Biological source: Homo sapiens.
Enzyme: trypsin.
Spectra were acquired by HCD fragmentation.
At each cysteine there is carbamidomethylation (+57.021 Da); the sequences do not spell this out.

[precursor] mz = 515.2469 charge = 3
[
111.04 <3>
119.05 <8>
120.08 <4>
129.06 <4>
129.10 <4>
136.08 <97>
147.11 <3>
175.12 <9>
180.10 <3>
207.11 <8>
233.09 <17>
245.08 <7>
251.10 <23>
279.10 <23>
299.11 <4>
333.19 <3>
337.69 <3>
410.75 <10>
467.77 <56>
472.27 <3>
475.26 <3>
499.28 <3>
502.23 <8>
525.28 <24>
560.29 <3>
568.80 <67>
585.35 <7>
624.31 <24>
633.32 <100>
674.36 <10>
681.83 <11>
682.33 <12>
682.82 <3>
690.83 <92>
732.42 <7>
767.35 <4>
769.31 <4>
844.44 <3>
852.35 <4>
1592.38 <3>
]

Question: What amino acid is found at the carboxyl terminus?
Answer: R, arginine.

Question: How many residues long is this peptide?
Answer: 13 amino acid residues.

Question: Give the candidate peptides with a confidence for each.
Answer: YDESDNAFIRASR
Conf.: 99%
Also possible: none

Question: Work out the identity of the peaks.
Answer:
imm(F): 120.08
imm(Y): 136.08
y1: 175.12
internal DE: 245.08
a2: 251.10
b2: 279.10
y3: 333.19
y7^2+: 410.75
y8^2+: 467.77
y9^2+: 525.28
y10-17^2+: 560.29
y10^2+: 568.80
y5-17: 585.35
y11-18^2+: 624.31
y11^2+: 633.32
y12-18^2+: 681.83
y12-18^2+ iso1: 682.33
y12^2+: 690.83
y6-17: 732.42

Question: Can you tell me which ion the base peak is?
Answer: That's y11^2+ at m/z 633.32, in other words the last 11 residues (ESDNAFIRASR), charge 2+.

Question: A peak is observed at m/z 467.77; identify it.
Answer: Ion y8^2+ is the peak at m/z 467.77: the last 8 residues (NAFIRASR), charge 2+.

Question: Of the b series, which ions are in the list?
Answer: b2.

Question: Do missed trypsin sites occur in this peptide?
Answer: The sequence shows 1: after R10.